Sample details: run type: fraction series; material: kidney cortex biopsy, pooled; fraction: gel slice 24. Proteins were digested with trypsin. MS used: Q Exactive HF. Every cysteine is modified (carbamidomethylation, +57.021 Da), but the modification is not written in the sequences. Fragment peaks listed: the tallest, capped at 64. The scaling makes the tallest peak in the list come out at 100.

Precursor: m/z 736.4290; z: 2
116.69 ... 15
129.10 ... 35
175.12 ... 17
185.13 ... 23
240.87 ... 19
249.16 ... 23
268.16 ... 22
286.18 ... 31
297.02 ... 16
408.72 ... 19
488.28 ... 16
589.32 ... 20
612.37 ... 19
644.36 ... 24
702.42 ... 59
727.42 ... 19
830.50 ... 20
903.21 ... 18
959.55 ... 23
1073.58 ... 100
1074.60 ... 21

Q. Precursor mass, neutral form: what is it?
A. The m/z less the proton mass (1.00728), all multiplied by 2, is 1470.843 Da.

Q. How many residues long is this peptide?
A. 13 residues.

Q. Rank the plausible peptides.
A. LATLNEKLTALER
Confidence: very high, 99%

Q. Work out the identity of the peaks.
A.
175.12,y1
185.13,b2
268.16,b3-H2O
286.18,b3
488.28,y4
589.32,y5
644.36,y11 2+
702.42,y6
727.42,prec-H2O 2+
830.50,y7
959.55,y8
1073.58,y9